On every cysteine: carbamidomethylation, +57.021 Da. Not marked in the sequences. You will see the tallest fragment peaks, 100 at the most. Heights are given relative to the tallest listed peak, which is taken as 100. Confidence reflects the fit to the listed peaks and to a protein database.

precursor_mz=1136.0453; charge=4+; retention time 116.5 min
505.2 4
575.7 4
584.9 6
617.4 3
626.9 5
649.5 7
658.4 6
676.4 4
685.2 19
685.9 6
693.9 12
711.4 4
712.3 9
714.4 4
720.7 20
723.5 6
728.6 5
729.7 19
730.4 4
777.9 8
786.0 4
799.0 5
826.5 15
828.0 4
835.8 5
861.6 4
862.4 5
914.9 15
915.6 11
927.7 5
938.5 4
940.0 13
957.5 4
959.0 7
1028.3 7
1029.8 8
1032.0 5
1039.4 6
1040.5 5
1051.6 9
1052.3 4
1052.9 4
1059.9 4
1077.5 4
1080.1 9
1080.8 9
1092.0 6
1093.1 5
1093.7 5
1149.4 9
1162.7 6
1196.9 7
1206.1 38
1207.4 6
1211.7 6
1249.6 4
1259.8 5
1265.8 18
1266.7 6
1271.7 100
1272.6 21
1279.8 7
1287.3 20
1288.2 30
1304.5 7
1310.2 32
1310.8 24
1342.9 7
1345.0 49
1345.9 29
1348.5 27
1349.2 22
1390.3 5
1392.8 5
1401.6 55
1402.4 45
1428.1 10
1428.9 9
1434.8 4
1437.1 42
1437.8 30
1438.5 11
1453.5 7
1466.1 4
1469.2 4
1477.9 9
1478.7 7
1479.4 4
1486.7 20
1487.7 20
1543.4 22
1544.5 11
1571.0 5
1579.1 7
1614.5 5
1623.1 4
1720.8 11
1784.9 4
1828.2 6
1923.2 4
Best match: QPNCDDPETEEAALVAIDYINQNLPWGYKHTLNQIDEVK
Estimated probability: 0.90
Mass error: +0.6 ppm
Matched intensity: 33%
Backbone bonds with an ion: 10 of 38
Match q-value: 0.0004
Protein match: Alpha-2-HS-glycoprotein (AHSG, P02765)
Protein's organism: Homo sapiens
Residues the ladder does not order: Q1-D6, P7-A12, A13-L14, A16-I17, N21-L24, P25-G27, Y28-K39
What each peak is: 693.9 (b12^2) | 712.3 (b6-18) | 714.4 (y6-17) | 914.9 (y15^2) | 1039.4 (b9-18) | 1149.4 (y19^2) | 1206.1 (y20^2) | 1271.7 (y33^3) | 1287.3 (y21^2) | 1345.0 (y22^2) | 1401.6 (y23^2 or y36^3) | 1437.1 (y24^2) | 1486.7 (y25^2) | 1487.7 (y12)

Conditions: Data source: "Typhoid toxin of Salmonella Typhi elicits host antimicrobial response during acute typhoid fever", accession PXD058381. Material from Homo sapiens was analysed. Plasma proteomics of human participants challenged with wild-type toxigenic or toxin-negative Salmonella Typhi, compared with uninfected baseline samples. The study asks which host proteins are released in response to typhoid toxin during bacteraemia. Recorded for this sample: material: blood plasma, immunodepleted of 14 abundant proteins. Proteolysis was carried out with trypsin. Fragmentation was carried out by CID, with LTQ Orbitrap Elite as the instrument. Fragment masses are of low resolution, good to about 0.5 m/z.